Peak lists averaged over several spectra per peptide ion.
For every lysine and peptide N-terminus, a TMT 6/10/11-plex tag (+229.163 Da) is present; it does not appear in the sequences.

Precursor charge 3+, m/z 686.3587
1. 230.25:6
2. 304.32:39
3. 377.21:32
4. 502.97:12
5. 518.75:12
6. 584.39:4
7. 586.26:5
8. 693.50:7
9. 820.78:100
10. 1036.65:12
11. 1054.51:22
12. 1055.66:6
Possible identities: {"M(+15.99)PGFEPVLTEFFLER": 0.60, "other": 0.40}
Peak labels: 304.32 = y2, 377.21 = b1, 518.75 = y8-H2O 2+, 693.50 = y5-H2O, 820.78 = b12 2+, 1036.65 = y8-H2O, 1054.51 = y8, 1055.66 = y8 iso1

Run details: Sample species: Zea mays. Frag. method: CID. Fragment masses are of low resolution, good to about 0.5 m/z.